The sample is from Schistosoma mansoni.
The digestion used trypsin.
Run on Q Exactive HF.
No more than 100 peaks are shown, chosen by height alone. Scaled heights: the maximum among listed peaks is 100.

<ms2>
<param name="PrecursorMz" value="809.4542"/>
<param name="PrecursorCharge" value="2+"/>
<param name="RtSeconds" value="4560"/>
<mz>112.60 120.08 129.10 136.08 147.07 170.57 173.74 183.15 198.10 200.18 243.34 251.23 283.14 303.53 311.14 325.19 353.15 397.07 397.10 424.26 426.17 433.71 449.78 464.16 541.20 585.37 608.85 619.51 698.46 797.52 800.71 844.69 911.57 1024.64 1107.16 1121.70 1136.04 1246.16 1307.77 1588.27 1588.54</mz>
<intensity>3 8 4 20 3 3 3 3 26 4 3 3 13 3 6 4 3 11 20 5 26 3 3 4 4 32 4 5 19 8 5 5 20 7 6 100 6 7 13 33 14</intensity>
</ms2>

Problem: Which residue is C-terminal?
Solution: Arginine, symbol R.

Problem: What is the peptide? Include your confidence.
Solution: YFDAPLNVIPISIR - 99%

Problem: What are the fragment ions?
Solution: 120.08 immonium F, 136.08 immonium Y, 283.14 a2+, 311.14 b2+, 325.19 internal PLN, 424.26 internal PLNV, 426.17 b3+, 585.37 y5+, 698.46 y6+, 797.52 y7+, 911.57 y8+, 1024.64 y9+, 1121.70 y10+, 1307.77 y12+

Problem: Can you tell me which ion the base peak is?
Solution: m/z 1121.70 corresponds to y10+, i.e. the last 10 residues (PLNVIPISIR), charge 1+.

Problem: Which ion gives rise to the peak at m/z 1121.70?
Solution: Peak at m/z 1121.70, assigned y10+: the last 10 residues (PLNVIPISIR), charge 1+.